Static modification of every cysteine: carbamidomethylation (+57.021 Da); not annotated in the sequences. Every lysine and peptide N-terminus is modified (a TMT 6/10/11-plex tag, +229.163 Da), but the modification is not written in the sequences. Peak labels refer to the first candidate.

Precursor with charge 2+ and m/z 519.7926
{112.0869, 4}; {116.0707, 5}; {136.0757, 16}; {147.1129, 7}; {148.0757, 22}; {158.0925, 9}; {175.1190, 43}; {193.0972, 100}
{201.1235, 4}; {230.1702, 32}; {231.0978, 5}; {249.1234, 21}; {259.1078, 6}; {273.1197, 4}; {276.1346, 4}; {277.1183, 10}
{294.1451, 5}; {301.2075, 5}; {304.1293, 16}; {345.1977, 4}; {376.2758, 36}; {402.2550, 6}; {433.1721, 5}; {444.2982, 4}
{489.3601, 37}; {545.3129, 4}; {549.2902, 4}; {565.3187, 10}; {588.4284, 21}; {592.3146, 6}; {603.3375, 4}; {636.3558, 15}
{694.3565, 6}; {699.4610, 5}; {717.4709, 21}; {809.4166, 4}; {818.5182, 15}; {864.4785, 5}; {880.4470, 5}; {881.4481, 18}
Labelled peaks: imm R-NH3 (112.0869) | imm Y (136.0757) | y1-NH3 (158.0925) | y1 (175.1190) | cleaved tag (230.1702) | y2-NH3 (273.1197) | b1 (301.2075) | b2 (402.2550) | b3 (565.3187) | b4 (636.3558)
Putative IDs:
* ATYALDR (99%)
Mods: only the fixed ones; Chemical formula: C43[13C]4H76N11[15N]O14; Intensity explained: 26%; Cleavages seen: 5 of 6; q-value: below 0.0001; Protein: Glycoprotein endo-alpha-1,2-mannosidase (MANEA, Q5SRI9); Protein positions: 451-457

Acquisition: Sample source (organism): Homo sapiens. Recorded for this sample: strain: HEK293; material: cell lysate; treatment: anti-myc co-immunoprecipitation (PMP22 bait); extract: anti-myc immunoprecipitate; method: TMT 6-plex, MudPIT LC-MS/MS. Protease used: trypsin. Frag. method: HCD.